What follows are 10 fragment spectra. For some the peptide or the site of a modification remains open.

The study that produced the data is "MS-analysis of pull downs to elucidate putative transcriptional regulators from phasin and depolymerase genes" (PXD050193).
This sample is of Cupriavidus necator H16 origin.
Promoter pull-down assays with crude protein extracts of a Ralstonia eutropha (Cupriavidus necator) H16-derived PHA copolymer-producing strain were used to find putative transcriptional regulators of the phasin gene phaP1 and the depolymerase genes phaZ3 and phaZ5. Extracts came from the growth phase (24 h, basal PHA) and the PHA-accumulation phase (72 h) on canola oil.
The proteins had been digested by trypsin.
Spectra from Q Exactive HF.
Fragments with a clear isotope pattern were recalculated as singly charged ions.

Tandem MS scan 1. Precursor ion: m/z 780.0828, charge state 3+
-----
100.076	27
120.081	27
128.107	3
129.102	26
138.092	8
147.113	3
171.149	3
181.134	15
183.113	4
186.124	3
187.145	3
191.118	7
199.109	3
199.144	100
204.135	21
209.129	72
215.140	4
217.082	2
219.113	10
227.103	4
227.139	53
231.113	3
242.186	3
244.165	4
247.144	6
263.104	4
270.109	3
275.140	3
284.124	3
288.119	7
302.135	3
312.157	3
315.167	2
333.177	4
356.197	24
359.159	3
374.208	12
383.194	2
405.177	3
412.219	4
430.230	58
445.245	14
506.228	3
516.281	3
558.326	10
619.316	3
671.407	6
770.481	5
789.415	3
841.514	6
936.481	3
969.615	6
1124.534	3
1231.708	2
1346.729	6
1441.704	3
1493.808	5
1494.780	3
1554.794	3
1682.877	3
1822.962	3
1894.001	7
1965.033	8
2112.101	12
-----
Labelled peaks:
m/z 147.113: y1 +K
m/z 204.135: y2 +G
m/z 333.177: y3 +E
m/z 430.230: y4 +P
m/z 558.326: y5 +K
m/z 671.407: y6 +L
m/z 770.481: y7 +V
m/z 841.514: y8 +A
m/z 969.615: y9 +K
m/z 1231.708: y11 +FD
m/z 1346.729: y12 +D
m/z 1493.808: y13 +F
m/z 1822.962: y16 +DTL
m/z 1894.001: y17 +A
m/z 1965.033: y18 +A
m/z 2112.101: y19 +F
m/z 227.139: b2 +[+26.0157]-VT
m/z 374.208: b3 +F
m/z 445.245: b4 +A
m/z 516.281: b5 +A
m/z 129.102: y1-H2O
m/z 186.124: y2-H2O
m/z 315.167: y3-H2O
m/z 412.219: y4-H2O
m/z 209.129: b2-H2O
m/z 356.197: b3-H2O
m/z 199.144: a2
m/z 187.145: int TL-CO
m/z 191.118: int FA-CO
m/z 199.109: int PE-CO
m/z 215.140: int TL
m/z 217.082: int DT
m/z 219.113: int FA
m/z 227.103: int PE
m/z 242.186: int LK
m/z 263.104: int FD
m/z 270.109: int ADT-H2O
m/z 284.124: int PEG
m/z 288.119: int ADT
m/z 359.159: int AADT
m/z 405.177: int FAAD
m/z 506.228: int DFDK
m/z 120.081: F immonium
Ranking:
1. [+26.0157]-VTFAADTLFDFDKAVLKPEGK 85%
2. something else 15%
Mods: an acetaldehyde adduct on the N-terminus
Bond coverage: 16 of 20
Source protein: OmpA family protein (H16_A0788, Q0KDI6)

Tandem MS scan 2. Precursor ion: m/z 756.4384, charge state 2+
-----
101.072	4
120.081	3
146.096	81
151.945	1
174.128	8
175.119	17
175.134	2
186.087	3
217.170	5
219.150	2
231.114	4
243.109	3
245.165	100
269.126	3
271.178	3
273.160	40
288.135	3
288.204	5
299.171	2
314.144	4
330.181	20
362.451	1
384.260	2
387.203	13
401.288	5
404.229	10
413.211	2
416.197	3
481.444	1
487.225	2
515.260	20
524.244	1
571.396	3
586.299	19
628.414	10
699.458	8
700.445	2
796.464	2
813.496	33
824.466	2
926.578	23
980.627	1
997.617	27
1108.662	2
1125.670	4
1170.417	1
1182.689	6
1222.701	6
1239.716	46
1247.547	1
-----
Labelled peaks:
m/z 175.119: y1 +R
m/z 288.204: y2 +I
m/z 401.288: y3 +I
m/z 571.396: y5 +GI
m/z 628.414: y6 +G
m/z 699.458: y7 +A
m/z 813.496: y8 +N
m/z 926.578: y9 +I
m/z 997.617: y10 +A
m/z 1125.670: y11 +Q
m/z 1182.689: y12 +G
m/z 1239.716: y13 +G
m/z 273.160: b2 +[+26.0157]-VF
m/z 330.181: b3 +G
m/z 387.203: b4 +G
m/z 515.260: b5 +Q
m/z 586.299: b6 +A
m/z 271.178: y2-NH3
m/z 384.260: y3-NH3
m/z 796.464: y8-NH3
m/z 1222.701: y13-NH3
m/z 245.165: a2
m/z 186.087: int GQ
m/z 243.109: int GGQ
m/z 299.171: int AIN
m/z 314.144: int GGQA
m/z 101.072: Q immonium
m/z 120.081: F immonium
Ranking:
1. [+26.0157]-VFGGQAINAGGIIIR 85%
2. something else 15%
Mods: an acetaldehyde adduct on the N-terminus
Bond coverage: 12 of 14
Source protein: Large ribosomal subunit protein bL27 (rpmA, Q0K6P5)

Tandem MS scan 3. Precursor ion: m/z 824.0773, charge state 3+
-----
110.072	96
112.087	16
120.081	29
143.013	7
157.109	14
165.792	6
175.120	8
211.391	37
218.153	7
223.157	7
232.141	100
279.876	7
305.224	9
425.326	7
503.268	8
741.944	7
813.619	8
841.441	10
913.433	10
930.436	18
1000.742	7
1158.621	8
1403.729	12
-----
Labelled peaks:
m/z 175.120: y1 +R
m/z 232.141: y2 +G
m/z 503.268: y4 +RN[+0.9840]
m/z 930.436: y8
m/z 841.441: b8
m/z 1403.729: b14
m/z 157.109: y1-H2O
m/z 110.072: H immonium
m/z 112.087: R-NH3 immonium
m/z 120.081: F immonium
Ranking:
1. RVQGVTAESGGFTIHPNTDRN[+0.9840]GR 70%
2. something else 30%

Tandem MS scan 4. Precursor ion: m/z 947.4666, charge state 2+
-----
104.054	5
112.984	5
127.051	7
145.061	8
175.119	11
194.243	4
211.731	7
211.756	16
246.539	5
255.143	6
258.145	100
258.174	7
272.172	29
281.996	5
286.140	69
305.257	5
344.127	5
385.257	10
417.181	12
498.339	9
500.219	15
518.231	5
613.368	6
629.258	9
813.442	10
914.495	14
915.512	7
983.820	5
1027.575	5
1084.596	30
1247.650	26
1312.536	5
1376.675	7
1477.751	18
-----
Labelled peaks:
m/z 175.119: y1 +R
m/z 272.172: y2 +P
m/z 385.257: y3 +L
m/z 498.339: y4 +I
m/z 613.368: y5 +D
m/z 813.442: y7 +AE
m/z 914.495: y8 +T
m/z 1027.575: y9 +L
m/z 1084.596: y10 +G
m/z 1247.650: y11 +Y
m/z 1477.751: y13 +TE
m/z 286.140: b2 +[+57.0215]-DL
m/z 417.181: b3 +M
m/z 518.231: b4 +T
m/z 255.143: y2-NH3
m/z 500.219: b4-H2O
m/z 629.258: b5-H2O
m/z 145.061: a1
m/z 258.145: a2
m/z 104.054: M immonium
Ranking:
1. [+57.0215]-DLMTEYGLTAEDILPR 70%
2. something else 30%

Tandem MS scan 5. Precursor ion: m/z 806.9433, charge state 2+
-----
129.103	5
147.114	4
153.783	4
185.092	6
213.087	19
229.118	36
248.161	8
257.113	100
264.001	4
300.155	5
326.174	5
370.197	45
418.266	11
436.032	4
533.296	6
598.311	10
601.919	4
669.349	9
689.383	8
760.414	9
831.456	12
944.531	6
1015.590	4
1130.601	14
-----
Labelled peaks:
m/z 147.114: y1 +K
m/z 248.161: y2 +T
m/z 418.266: y4 +GL
m/z 533.296: y5 +D
m/z 689.383: y7 +GV
m/z 760.414: y8 +A
m/z 831.456: y9 +A
m/z 944.531: y10 +I
m/z 1015.590: y11 +A
m/z 1130.601: y12 +D
m/z 257.113: b2 +[+26.0157]-TE
m/z 370.197: b3 +L
m/z 598.311: b5 +ID
m/z 669.349: b6 +A
m/z 129.103: y1-H2O
m/z 229.118: a2
m/z 300.155: int IDA
Ranking:
1. [+26.0157]-TELIDAIAAGVDGLTK 85%
2. something else 15%
Mods: an acetaldehyde adduct on the N-terminus
Bond coverage: 12 of 15
Source protein: DNA-binding protein HU family (hupB2, Q0K5I0)

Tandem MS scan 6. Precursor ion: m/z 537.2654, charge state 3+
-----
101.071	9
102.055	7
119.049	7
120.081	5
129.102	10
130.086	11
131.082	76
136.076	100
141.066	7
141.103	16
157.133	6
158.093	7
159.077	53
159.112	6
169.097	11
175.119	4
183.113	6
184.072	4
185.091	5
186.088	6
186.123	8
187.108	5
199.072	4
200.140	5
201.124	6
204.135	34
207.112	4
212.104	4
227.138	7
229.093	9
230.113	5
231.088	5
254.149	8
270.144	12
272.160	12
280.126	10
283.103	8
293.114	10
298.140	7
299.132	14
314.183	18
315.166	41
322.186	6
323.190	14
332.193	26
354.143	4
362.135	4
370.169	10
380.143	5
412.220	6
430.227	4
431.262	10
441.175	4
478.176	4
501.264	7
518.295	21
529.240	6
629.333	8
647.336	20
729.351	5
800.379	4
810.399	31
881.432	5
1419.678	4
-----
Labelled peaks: none made
Ranking: unassigned

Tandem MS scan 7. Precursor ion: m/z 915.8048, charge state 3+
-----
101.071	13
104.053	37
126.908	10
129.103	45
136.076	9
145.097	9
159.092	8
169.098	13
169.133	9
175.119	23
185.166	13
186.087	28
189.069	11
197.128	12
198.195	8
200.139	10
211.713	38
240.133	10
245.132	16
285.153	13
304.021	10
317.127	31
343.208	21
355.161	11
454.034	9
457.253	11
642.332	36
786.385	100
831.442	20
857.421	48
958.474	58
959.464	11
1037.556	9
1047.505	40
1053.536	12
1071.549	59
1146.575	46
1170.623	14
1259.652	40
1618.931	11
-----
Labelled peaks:
m/z 175.119: y1 +R
m/z 343.208: y3 +PA
m/z 457.253: y4 +N
m/z 642.332: y6 +GQ
m/z 786.385: y8 +GS
m/z 857.421: y9 +A
m/z 958.474: y10 +T
m/z 1071.549: y11 +L
m/z 1170.623: y12 +V
m/z 831.442: b8
m/z 1047.505: b10 +SE
m/z 1146.575: b11 +V
m/z 1259.652: b12 +I
m/z 1053.536: y11-H2O
m/z 101.071: a2
m/z 200.139: a3
m/z 169.098: int PA
m/z 186.087: int GQ
m/z 189.069: int MG
m/z 245.132: int IM
m/z 285.153: int GQV
m/z 317.127: int MGQ
m/z 104.053: M immonium
Ranking:
1. AGVKPEQVSEVIMGQVLTAGSGQNPAR and a sodium ion in place of a proton (+21.982 Da), position not fixed by the fragments 90%
Source protein: Acetyl-CoA acetyltransferase (phaA, P14611)

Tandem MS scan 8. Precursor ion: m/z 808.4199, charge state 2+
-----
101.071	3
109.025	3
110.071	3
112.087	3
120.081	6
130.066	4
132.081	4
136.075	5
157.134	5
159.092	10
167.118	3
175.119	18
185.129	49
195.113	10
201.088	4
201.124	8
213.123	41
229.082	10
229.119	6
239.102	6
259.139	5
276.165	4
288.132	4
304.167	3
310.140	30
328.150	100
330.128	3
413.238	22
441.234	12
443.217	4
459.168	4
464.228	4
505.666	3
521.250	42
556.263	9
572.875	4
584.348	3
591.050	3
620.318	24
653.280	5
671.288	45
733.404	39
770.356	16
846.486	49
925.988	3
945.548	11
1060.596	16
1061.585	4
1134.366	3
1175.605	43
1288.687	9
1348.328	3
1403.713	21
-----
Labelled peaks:
m/z 175.119: y1 +R
m/z 276.165: y2 +T
m/z 464.228: y4 +GM
m/z 521.250: y5 +G
m/z 620.318: y6 +V
m/z 733.404: y7 +L
m/z 846.486: y8 +I
m/z 945.548: y9 +V
m/z 1175.605: y11 +DD
m/z 1288.687: y12 +I
m/z 1403.713: y13 +D
m/z 213.123: b2 +[+26.0157]-VS
m/z 328.150: b3 +D
m/z 441.234: b4 +I
m/z 556.263: b5 +D
m/z 671.288: b6 +D
m/z 770.356: b7 +V
m/z 259.139: y2-NH3
m/z 195.113: b2-H2O
m/z 310.140: b3-H2O
m/z 653.280: b6-H2O
m/z 185.129: a2
m/z 413.238: a4
m/z 201.124: int DI-CO
m/z 229.119: int DI
m/z 330.128: int DDV
m/z 443.217: int IDDV
m/z 112.087: R-NH3 immonium
Ranking:
1. [+26.0157]-VSDIDDVILVGGMTR 90%
Mods: an acetaldehyde adduct on the N-terminus
Bond coverage: 12 of 14
Source protein: Chaperone protein DnaK (dnaK, Q0K757)

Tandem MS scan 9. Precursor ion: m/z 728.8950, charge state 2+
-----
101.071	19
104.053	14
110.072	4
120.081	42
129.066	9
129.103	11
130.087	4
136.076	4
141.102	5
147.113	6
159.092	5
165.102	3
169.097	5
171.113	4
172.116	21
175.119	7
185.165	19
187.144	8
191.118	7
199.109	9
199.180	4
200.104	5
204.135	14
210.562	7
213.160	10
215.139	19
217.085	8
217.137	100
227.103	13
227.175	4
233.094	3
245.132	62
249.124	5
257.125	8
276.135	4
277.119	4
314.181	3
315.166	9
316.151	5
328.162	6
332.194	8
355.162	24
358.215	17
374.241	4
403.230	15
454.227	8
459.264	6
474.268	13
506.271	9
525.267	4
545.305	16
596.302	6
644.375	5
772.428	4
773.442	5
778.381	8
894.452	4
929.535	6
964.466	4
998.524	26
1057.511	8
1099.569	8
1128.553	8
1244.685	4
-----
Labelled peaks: none made
Ranking: none found

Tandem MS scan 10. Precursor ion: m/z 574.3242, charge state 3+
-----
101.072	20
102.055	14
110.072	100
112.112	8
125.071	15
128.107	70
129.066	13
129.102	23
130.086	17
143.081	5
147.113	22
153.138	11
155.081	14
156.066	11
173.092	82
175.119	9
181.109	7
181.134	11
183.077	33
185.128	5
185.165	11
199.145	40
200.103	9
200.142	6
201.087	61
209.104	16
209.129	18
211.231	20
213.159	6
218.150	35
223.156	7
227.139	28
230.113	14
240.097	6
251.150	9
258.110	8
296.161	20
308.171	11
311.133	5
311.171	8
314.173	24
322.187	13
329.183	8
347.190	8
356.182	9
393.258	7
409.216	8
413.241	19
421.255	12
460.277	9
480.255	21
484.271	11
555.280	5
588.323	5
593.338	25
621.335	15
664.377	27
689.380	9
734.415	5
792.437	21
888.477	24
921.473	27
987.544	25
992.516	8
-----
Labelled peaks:
m/z 147.113: y1 +K
m/z 218.150: y2 +A
m/z 347.190: y3 +E
m/z 460.277: y4 +L
m/z 588.323: y5 +Q
m/z 689.380: y6 +T
m/z 409.216: y7++ +Q
m/z 888.477: y8 +A
m/z 987.544: y9 +V
m/z 201.087: b2 +[+26.0157]-SS
m/z 314.173: b3 +L
m/z 413.241: b4 +V
m/z 484.271: b5 +A
m/z 621.335: b6 +H
m/z 311.171: b6++
m/z 734.415: b7 +L
m/z 129.102: y1-H2O
m/z 130.086: y1-NH3
m/z 329.183: y3-H2O
m/z 183.077: b2-H2O
m/z 296.161: b3-H2O
m/z 173.092: a2
m/z 593.338: a6
m/z 181.109: int AH-CO
m/z 185.165: int LV-CO
m/z 200.103: int AQ
m/z 209.104: int AH
m/z 213.159: int LV
m/z 223.156: int HL-CO
m/z 230.113: int QT
m/z 251.150: int HL
m/z 308.171: int VAH
m/z 322.187: int AHL
m/z 421.255: int LVAH
m/z 101.072: Q immonium
m/z 102.055: E immonium
m/z 110.072: H immonium
Ranking:
1. [+26.0157]-SSLVAHLVAQTQLEAK 90%
Mods: an acetaldehyde adduct on the N-terminus
Bond coverage: 14 of 15
Source protein: DNA-binding protein (H16_B1248, Q0K1T6)